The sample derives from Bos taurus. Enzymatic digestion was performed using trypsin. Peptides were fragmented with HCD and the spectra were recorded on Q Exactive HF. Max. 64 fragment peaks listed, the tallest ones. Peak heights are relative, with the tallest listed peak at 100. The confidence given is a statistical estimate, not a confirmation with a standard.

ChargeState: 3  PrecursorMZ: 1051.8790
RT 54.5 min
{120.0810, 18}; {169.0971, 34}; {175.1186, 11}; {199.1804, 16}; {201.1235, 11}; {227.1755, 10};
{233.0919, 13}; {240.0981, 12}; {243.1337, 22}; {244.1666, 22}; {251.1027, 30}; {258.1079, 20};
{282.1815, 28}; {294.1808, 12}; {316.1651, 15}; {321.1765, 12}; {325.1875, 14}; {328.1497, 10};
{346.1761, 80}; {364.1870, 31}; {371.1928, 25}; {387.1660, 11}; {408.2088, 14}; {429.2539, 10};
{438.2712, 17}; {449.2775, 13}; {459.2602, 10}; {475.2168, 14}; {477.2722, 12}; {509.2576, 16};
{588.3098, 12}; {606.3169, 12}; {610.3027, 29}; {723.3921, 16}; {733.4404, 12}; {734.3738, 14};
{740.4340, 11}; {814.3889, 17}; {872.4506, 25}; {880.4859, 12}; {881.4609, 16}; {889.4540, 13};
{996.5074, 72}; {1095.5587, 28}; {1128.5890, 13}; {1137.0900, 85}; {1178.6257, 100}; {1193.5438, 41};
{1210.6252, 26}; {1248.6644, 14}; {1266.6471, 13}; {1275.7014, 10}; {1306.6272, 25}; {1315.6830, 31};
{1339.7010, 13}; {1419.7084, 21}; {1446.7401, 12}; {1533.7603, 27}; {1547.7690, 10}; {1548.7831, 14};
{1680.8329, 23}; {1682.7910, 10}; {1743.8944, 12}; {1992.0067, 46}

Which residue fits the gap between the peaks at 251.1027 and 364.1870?
The residue mass of leucine or isoleucine (L/I) is 113.0841, which matches the gap of 113.0843.

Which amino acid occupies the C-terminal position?
Lysine (K).

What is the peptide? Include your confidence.
YSIIEQFPALPTLFSMHPTTGVITTSSSK
Confidence: 99%

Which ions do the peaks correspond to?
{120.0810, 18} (imm. F); {169.0971, 34} (internal PA); {175.1186, 11} (unassigned); {199.1804, 16} (internal II-28); {201.1235, 11} (internal SI); {227.1755, 10} (internal II);
{233.0919, 13} (b2-18); {240.0981, 12} (internal EQ-18); {243.1337, 22} (internal IE); {244.1666, 22} (unassigned); {251.1027, 30} (b2); {258.1079, 20} (internal EQ);
{282.1815, 28} (internal PAL); {294.1808, 12} (unassigned); {316.1651, 15} (internal FPA); {321.1765, 12} (y3); {325.1875, 14} (unassigned); {328.1497, 10} (unassigned);
{346.1761, 80} (b3-18); {364.1870, 31} (b3); {371.1928, 25} (internal IEQ); {387.1660, 11} (unassigned); {408.2088, 14} (y4); {429.2539, 10} (unassigned);
{438.2712, 17} (unassigned); {449.2775, 13} (a4); {459.2602, 10} (b4-18); {475.2168, 14} (unassigned); {477.2722, 12} (b4); {509.2576, 16} (y5);
{588.3098, 12} (b5-18); {606.3169, 12} (b5); {610.3027, 29} (y6); {723.3921, 16} (y7); {733.4404, 12} (unassigned); {734.3738, 14} (b6);
{740.4340, 11} (unassigned); {814.3889, 17} (unassigned); {872.4506, 25} (unassigned); {880.4859, 12} (unassigned); {881.4609, 16} (unassigned); {889.4540, 13} (unassigned);
{996.5074, 72} (y19^2+); {1095.5587, 28} (unassigned); {1128.5890, 13} (y22-17^2+); {1137.0900, 85} (y22^2+); {1178.6257, 100} (y12); {1193.5438, 41} (unassigned);
{1210.6252, 26} (y23^2+); {1248.6644, 14} (unassigned); {1266.6471, 13} (unassigned); {1275.7014, 10} (unassigned); {1306.6272, 25} (unassigned); {1315.6830, 31} (y13);
{1339.7010, 13} (unassigned); {1419.7084, 21} (unassigned); {1446.7401, 12} (y14); {1533.7603, 27} (y15); {1547.7690, 10} (unassigned); {1548.7831, 14} (unassigned);
{1680.8329, 23} (y16); {1682.7910, 10} (unassigned); {1743.8944, 12} (unassigned); {1992.0067, 46} (y19)

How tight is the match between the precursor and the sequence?
Calc. m/z 1051.8774, error +1.5 ppm.

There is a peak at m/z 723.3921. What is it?
Identity of m/z 723.3921: y7 - the last 7 residues (ITTSSSK), charge 1+.